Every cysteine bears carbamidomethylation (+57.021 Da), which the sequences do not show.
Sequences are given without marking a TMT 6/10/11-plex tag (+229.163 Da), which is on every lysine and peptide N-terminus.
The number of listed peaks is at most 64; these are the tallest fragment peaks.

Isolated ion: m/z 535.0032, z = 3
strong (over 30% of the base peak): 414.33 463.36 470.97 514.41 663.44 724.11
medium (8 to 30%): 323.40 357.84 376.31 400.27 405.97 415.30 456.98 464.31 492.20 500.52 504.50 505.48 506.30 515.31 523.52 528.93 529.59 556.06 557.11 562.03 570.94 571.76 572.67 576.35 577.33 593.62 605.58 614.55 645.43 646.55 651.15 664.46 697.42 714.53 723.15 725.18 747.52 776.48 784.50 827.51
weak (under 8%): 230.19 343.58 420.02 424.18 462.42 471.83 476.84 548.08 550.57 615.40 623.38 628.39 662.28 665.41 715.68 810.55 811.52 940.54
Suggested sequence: REAQLLSLSK, 0.99
Monoisotopic mass: 1601.9870 Da
Precursor error: +0.5 ppm
Bond coverage: 6 of 9
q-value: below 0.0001
From protein: TATA element modulatory factor (TMF1, P82094)
Residues: 461-470
Organism: Homo sapiens
Precursor neutral mass: 1601.988 Da
Residues whose order the peaks leave open: R1-Q4
Fragment annotation: 376.31 = y_1+; 463.36 = y_2+; 576.35 = y_3+; 663.44 = y_4+; 776.48 = y_5+; 714.53 = b_4+; 357.84 = b_4++; 827.51 = b_5+; 414.33 = b_5++; 940.54 = b_6+; 470.97 = b_6++; 514.41 = b_7++; 570.94 = b_8++; 614.55 = b_9++; 645.43 = y_4-H2O+; 697.42 = b_4-NH3+; 810.55 = b_5-NH3+; 562.03 = b_8-H2O++; 464.31 = y_2+ isotope; 577.33 = y_3+ isotope; 664.46 = y_4+ isotope; 715.68 = b_4+ isotope

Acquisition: Species: Homo sapiens. The peptides come from proteins digested with trypsin. Instrument: Orbitrap Fusion, CID. MS2 resolution: low (0.5 m/z tolerance).